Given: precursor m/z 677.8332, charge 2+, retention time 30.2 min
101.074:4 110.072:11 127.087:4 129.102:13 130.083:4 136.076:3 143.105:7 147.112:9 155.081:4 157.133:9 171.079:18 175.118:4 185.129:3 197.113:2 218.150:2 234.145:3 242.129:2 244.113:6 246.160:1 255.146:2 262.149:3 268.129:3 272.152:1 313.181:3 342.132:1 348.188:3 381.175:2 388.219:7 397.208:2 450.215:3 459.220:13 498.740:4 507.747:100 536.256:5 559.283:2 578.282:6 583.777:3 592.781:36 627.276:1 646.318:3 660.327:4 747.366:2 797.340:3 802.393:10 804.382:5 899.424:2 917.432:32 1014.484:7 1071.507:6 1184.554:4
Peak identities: 147.112 = y1 | 218.150 = y2 | 388.219 = y4 | 559.283 = y6 | 646.318 = y7 | 747.366 = y8 | 804.382 = y9 | 917.432 = y10 | 459.220 = y10++ | 1014.484 = y11 | 507.747 = y11++ | 1071.507 = y12 | 536.256 = y12++ | 1184.554 = y13 | 592.781 = y13++ | 129.102 = y1-H2O | 899.424 = y10-H2O | 450.215 = y10-H2O++ | 498.740 = y11-H2O++ | 583.777 = y13-H2O++ | 127.087 = GP-CO internal | 155.081 = GP internal | 268.129 = P[Oxidation]GP internal | 381.175 = P[Oxidation]GPP[Oxidation] internal
Proposed sequence: GLP[Oxidation]GPP[Oxidation]GTSGNP[Oxidation]GAK
Match confidence: fair
Precursor neutral mass: 1353.652 Da

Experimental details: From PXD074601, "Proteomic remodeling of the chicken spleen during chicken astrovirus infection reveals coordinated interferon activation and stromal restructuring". Organism: Gallus gallus. Conditions of this sample: strain: specific-pathogen-free White Leghorn; material: spleen; time: 4 days post-infection. The protease used was trypsin. Recorded on Q Exactive.